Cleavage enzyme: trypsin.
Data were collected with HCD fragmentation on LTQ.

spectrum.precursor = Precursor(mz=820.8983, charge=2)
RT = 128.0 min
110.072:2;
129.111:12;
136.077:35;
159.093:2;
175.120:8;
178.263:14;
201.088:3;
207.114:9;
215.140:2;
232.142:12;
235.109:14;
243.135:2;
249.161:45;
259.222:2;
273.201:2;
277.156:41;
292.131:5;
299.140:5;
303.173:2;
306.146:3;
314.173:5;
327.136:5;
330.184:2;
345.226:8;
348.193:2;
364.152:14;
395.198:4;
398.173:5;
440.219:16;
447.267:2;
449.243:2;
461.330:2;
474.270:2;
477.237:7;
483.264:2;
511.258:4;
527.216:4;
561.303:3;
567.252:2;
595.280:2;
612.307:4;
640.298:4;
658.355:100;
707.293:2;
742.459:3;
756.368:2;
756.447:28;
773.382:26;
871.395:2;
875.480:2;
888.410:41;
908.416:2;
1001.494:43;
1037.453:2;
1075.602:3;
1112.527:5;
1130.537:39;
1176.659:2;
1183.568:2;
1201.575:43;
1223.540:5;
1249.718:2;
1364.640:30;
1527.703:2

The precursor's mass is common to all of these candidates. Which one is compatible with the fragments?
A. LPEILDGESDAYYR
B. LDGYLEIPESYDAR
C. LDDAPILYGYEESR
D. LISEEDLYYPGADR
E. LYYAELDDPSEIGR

E fits best. The matched b and y ions number 2 for A, 2 for B, 2 for C, 2 for D and 17 for E.

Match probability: 99%
Annotation: 136.077 -> imm(Y), 175.120 -> y1, 201.088 -> internal AE, 207.114 -> internal YA-CO, 215.140 -> internal EL-CO, 232.142 -> y2, 235.109 -> internal YA, 243.135 -> internal EL, 249.161 -> a2, 277.156 -> b2, 299.140 -> internal YY-CO, 314.173 -> internal AEL, 327.136 -> internal YY, 345.226 -> y3, 364.152 -> internal YAE, 398.173 -> internal YYA, 440.219 -> b3, 474.270 -> y4, 477.237 -> internal YAEL, 483.264 -> a4, 511.258 -> b4, 527.216 -> internal YYAE, 561.303 -> y5, 612.307 -> a5, 640.298 -> b5, 658.355 -> y6, 773.382 -> y7, 888.410 -> y8, 1001.494 -> y9, 1112.527 -> y10-H2O, 1130.537 -> y10, 1183.568 -> y11-H2O, 1201.575 -> y11, 1364.640 -> y12, 1527.703 -> y13